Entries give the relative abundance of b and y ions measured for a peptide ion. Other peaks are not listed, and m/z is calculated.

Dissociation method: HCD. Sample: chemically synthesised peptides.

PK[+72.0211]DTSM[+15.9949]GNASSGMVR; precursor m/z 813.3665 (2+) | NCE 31
'175.119': 32 = y1,
'274.187': 1 = y2,
'298.176': 100 = b2,
'405.228': 1 = y3,
'411.200': 1 = y8^2,
'413.203': 46 = b3,
'460.195': 2 = b8^2,
'462.249': 9 = y4,
'495.713': 1 = b9^2,
'514.251': 22 = b4,
'539.229': 2 = b10^2,
'549.281': 19 = y5,
'601.283': 15 = b5,
'611.256': 6 = b12^2,
'636.313': 27 = y6,
'707.350': 16 = y7,
'748.318': 7 = b6,
'764.840': 2 = y14^2,
'821.393': 9 = y8,
'878.415': 49 = y9,
'919.383': 6 = b8,
'990.420': 1 = b9,
'1025.450': 10 = y10,
'1112.482': 22 = y11,
'1164.484': 2 = b11,
'1213.530': 14 = y12,
'1328.557': 35 = y13,
'1528.673': 4 = y14

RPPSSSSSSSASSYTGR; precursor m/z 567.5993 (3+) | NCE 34
'175.119': 12 = y1,
'333.188': 28 = y3,
'496.251': 44 = y4,
'525.278': 17 = b5,
'583.283': 57 = y5,
'612.310': 20 = b6,
'670.315': 100 = y6,
'699.342': 23 = b7,
'741.353': 34 = y7,
'786.374': 28 = b8,
'828.385': 29 = y8,
'873.406': 27 = b9,
'960.438': 14 = b10

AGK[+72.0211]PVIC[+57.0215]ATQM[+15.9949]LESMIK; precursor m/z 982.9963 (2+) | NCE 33
'129.066': 4 = b2,
'147.113': 8 = y1,
'260.197': 8 = y2,
'329.182': 100 = b3,
'391.237': 5 = y3,
'426.235': 7 = b4,
'478.269': 19 = y4,
'525.303': 18 = b5,
'607.312': 10 = y5,
'638.387': 7 = b6,
'720.396': 9 = y6,
'867.431': 8 = y7,
'947.478': 2 = y16^2,
'995.490': 6 = y8,
'1096.538': 18 = y9,
'1167.575': 21 = y10

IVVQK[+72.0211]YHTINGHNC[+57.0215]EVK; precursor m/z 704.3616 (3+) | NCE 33
'147.113': 10 = y1,
'213.160': 100 = b2,
'246.181': 13 = y2,
'312.228': 7 = b3,
'375.224': 3 = y3,
'440.287': 3 = b4,
'640.403': 2 = b5,
'836.399': 6 = y13^2,
'843.378': 6 = y7,
'868.930': 8 = b14^2,
'900.428': 2 = y14^2,
'1041.573': 3 = b8,
'1171.552': 3 = y10,
'1308.611': 3 = y11

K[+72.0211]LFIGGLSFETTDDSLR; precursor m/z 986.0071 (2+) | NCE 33
'175.119': 23 = y1,
'288.203': 8 = y2,
'314.207': 65 = b2,
'375.235': 31 = y3,
'461.276': 88 = b3,
'490.262': 27 = y4,
'518.297': 2 = b9^2,
'574.360': 4 = b4,
'605.289': 5 = y5,
'688.403': 2 = b6,
'706.337': 5 = y6,
'807.384': 19 = y7,
'936.427': 14 = y8,
'1083.495': 16 = y9,
'1170.527': 41 = y10,
'1283.611': 11 = y11,
'1340.633': 27 = y12,
'1397.654': 100 = y13,
'1510.738': 32 = y14,
'1657.807': 27 = y15

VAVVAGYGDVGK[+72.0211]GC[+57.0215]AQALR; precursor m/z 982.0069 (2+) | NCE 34
'171.113': 67 = b2,
'175.119': 24 = y1,
'270.181': 100 = b3,
'288.203': 8 = y2,
'359.240': 18 = y3,
'369.250': 14 = b4,
'440.287': 6 = b5,
'487.299': 14 = y4,
'497.308': 5 = b6,
'558.336': 13 = y5,
'660.372': 3 = b7,
'775.388': 9 = y7,
'832.420': 4 = b9,
'1032.526': 20 = y9,
'1303.642': 24 = y12,
'1523.727': 38 = y14